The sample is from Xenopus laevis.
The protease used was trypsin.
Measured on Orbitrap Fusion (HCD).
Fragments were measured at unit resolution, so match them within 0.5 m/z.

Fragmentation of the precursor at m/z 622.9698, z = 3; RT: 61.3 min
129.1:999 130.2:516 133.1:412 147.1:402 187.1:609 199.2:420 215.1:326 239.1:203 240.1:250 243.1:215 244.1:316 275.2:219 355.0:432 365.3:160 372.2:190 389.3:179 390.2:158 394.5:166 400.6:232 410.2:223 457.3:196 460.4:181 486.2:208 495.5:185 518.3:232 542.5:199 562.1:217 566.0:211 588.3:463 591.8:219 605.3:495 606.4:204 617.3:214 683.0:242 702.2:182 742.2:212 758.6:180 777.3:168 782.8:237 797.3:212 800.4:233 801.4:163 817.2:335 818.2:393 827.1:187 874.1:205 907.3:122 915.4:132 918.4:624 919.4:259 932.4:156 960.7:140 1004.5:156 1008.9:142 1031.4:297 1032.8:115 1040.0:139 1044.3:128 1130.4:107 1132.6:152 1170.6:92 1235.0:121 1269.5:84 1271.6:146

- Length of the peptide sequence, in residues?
  Length: 16 residues.

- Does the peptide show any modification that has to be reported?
  Nope.

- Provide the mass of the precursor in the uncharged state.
  Result 1865.888 Da; calc: (m/z − 1.00728) × 3.

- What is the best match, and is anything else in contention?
  QQDMMTTLTDAIQDKK (prob. 0.99)

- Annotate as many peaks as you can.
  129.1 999 y1-H2O or b2^2
130.2 516 none
133.1 412 none
147.1 402 y1
187.1 609 none
199.2 420 none
215.1 326 none
239.1 203 b2-H2O
240.1 250 b2-NH3
243.1 215 none
244.1 316 none
275.2 219 y2
355.0 432 b3-NH3
365.3 160 none
372.2 190 b3
389.3 179 none
390.2 158 none
394.5 166 none
400.6 232 none
410.2 223 none
457.3 196 none
460.4 181 none
486.2 208 b4-NH3
495.5 185 none
518.3 232 y4
542.5 199 none
562.1 217 none
566.0 211 none
588.3 463 none
591.8 219 none
605.3 495 none
606.4 204 none
617.3 214 none
683.0 242 y12^2
702.2 182 y6
742.2 212 none
758.6 180 none
777.3 168 none
782.8 237 none
797.3 212 none
800.4 233 y7-NH3
801.4 163 none
817.2 335 y7
818.2 393 b7-H2O
827.1 187 none
874.1 205 none
907.3 122 none
915.4 132 none
918.4 624 y8
919.4 259 y8+i
932.4 156 none
960.7 140 none
1004.5 156 none
1008.9 142 none
1031.4 297 y9
1032.8 115 none
1040.0 139 none
1044.3 128 none
1130.4 107 none
1132.6 152 y10
1170.6 92 none
1235.0 121 none
1269.5 84 none
1271.6 146 none